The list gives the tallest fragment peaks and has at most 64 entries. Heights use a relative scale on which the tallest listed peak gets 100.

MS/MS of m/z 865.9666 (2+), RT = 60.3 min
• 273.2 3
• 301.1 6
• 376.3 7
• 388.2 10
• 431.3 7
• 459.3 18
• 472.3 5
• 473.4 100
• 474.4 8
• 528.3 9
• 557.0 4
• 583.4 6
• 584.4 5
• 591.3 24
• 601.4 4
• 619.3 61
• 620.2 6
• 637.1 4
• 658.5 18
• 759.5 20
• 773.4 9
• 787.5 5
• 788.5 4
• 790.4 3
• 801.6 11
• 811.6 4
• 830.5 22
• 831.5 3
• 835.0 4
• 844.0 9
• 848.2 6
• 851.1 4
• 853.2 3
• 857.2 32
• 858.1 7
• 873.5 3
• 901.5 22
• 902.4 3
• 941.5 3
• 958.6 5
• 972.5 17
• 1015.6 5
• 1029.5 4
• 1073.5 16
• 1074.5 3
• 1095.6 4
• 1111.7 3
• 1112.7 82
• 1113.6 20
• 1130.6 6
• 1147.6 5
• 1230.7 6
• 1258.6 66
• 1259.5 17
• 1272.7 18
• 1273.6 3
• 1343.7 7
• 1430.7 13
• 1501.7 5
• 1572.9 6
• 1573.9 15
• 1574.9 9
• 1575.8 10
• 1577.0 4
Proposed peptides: {"[TMT6plex]-ASAC[Carbamidomethyl]PGQATGQPK[TMT6plex]": 0.99}
Calculated monoisotopic mass: 1729.9187 Da; Error: -0.0 ppm; From protein: Rho GTPase-activating protein 29 (ARHGAP29, Q52LW3); Protein positions: 1212-1224; Species: Homo sapiens
Fragment matches: a1 273.2; b1 301.1; y1 376.3; b2 388.2; a3 431.3; b3 459.3; y2 473.4; y2 13C 474.4; y9++ 557.0; y3-H2O 583.4; a4 591.3; b4 619.3; b4 13C 620.2; y10++ 637.1; y4 658.5; y5 759.5; b6 773.4; y6 830.5; y6 13C 831.5; parent-H2O++ 857.2; a7 873.5; b7 901.5; b7 13C 902.4; y7-NH3 941.5; y7 958.6; b8 972.5; y8 1015.6; b9 1073.5; b9 13C 1074.5; y9-NH3 1095.6; y9 1112.7; y9 13C 1113.6; b10 1130.6; a11 1230.7; b11 1258.6; b11 13C 1259.5; y10 1272.7; y10 13C 1273.6; y11 1343.7; y12 1430.7

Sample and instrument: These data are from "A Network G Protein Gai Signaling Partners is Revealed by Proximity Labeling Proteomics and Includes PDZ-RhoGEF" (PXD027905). The sample comes from Homo sapiens. Protein digestion was performed with trypsin. Fragmentation: CID; instrument: Orbitrap Fusion. Fragments were measured at unit resolution, so match them within 0.5 m/z.